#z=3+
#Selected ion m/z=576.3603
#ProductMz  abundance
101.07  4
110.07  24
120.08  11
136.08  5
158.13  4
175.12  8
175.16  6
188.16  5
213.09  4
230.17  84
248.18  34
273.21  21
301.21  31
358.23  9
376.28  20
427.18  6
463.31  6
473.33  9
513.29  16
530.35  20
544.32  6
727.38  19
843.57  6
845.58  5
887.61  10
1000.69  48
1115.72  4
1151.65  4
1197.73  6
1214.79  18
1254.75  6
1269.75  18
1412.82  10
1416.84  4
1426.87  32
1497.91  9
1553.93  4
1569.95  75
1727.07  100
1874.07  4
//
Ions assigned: y1 +K[TMT6plex] 376.28 | y2 +P 473.33 | y3 +G 530.35 | y4 +K[TMT6plex] 887.61 | y5 +I 1000.69 | y6 +D 1115.72 | y7 +V 1214.79 | y9 +PD 1426.87 | b1 +[TMT6plex]-A 301.21 | b3 +PD 513.29 | b5 +VD 727.38 | b7 +IK[TMT6plex] 1197.73 | b8 +G 1254.75 | a1 273.21 | precursor 1727.07 | internal PDVD 427.18 | cleaved tag 230.17
Peptide: [TMT6plex]-APDVDIK[TMT6plex]GPK[TMT6plex] (firm)
Modifications: a TMT 6/10/11-plex tag on the N-terminus, a TMT 6/10/11-plex tag on K7 and a TMT 6/10/11-plex tag on K10
Elemental formula: C70[13C]12H138N15[15N]3O21
Mass error: -0.4 ppm
Matched intensity: 63%
Bond coverage: 8 of 9
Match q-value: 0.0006
Protein match: Neuroblast differentiation-associated protein AHNAK (AHNAK, Q09666)
Protein positions: 1482-1491
Neutral mass: 1726.059 Da

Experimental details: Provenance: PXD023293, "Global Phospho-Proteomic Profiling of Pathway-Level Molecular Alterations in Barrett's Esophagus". The sample was prepared from Homo sapiens. The sample: material: esophageal biopsy; multiplexed: Barrett's esophagus, paired adjacent normal and non-Barrett's control biopsies. Protein digestion was performed with trypsin. Mass spectrometer: Q Exactive HF-X. Peaks come from MaxQuant's processed lists, in which most multiply charged fragments are given as 1+.